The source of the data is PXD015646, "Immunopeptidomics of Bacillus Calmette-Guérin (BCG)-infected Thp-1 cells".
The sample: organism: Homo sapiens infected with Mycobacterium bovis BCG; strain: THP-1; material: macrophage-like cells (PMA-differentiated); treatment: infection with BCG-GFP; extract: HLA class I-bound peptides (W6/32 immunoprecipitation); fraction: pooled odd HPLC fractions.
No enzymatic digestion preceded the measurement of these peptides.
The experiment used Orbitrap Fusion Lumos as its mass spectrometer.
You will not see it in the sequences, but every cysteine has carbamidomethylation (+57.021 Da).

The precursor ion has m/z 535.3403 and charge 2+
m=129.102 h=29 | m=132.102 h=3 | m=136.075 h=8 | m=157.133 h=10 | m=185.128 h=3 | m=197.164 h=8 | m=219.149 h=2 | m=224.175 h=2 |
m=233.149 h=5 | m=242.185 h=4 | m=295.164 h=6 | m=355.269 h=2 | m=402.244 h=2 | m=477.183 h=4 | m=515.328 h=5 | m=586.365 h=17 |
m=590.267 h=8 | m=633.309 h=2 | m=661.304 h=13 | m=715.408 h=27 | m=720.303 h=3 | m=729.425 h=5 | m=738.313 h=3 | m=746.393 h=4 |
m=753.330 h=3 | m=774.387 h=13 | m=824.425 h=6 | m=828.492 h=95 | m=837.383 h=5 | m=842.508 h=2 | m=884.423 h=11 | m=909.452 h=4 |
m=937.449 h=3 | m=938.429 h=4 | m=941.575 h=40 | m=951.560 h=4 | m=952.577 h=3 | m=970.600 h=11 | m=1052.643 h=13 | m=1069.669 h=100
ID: KILEALQRV
Chance of being right: 0.99
Mods: none
Calculated monoisotopic mass: 1068.6655 Da
Cleavages seen: 6 of 8
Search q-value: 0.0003
Stretches of unproven order: Q7-V9
Assigned peaks:
157.13 internal AL-CO
185.13 internal AL
224.18 b2-H2O
242.19 b2
355.27 b3
402.24 y3
515.33 y4
586.37 y5
715.41 y6
828.49 y7
941.58 y8
1069.67 precursor